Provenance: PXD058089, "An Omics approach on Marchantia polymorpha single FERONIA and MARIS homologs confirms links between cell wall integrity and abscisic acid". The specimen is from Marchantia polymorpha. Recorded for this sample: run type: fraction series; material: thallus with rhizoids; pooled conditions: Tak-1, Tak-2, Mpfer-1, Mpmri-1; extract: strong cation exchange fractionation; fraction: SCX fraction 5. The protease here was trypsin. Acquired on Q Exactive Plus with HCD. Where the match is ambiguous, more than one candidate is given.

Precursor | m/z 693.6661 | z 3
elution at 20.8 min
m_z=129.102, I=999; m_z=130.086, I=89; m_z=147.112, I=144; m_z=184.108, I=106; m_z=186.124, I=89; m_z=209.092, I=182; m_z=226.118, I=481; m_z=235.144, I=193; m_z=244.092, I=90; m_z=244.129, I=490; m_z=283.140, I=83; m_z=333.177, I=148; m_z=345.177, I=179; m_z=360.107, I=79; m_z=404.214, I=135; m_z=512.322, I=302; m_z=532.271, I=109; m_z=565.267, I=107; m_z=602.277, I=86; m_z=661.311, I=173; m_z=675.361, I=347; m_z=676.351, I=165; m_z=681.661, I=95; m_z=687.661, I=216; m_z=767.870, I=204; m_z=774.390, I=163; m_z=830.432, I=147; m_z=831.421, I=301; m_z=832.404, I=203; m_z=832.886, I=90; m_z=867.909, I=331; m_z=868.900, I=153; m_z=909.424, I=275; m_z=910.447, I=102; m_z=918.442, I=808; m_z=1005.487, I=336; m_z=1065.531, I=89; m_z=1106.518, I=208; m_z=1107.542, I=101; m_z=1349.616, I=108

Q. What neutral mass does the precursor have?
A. From (m/z − 1.00728) × 3 we get 2077.976 Da.

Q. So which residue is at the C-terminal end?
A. That is lysine (K).

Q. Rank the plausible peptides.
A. DKTAEGKDQTSSGLEQAGEK
ID confidence: 0.99

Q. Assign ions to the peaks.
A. [(129.10, "y1-18"), (244.13, "b2"), (226.12, "b2-18"), (1005.49, "y10"), (867.91, "y17^2+"), (831.42, "y8"), (909.42, "y18-18^2+"), (687.66, "p-18^3+"), (767.87, "y15^2+"), (345.18, "b3"), (661.31, "y6"), (333.18, "y3"), (147.11, "y1"), (404.21, "y4"), (532.27, "y5"), (1349.62, "y13"), (244.09, "int(DQ)"), (130.09, "y1-17"), (186.12, "int(GK)"), (602.28, "b6")]

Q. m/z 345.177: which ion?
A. The peak at m/z 345.177 belongs to b3, i.e. the first 3 residues (DKT), charge 1+.

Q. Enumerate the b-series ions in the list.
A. b2, b3 and b6.

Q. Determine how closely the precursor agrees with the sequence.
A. By calculation the m/z is 693.6661, which means an error of 0.0 ppm.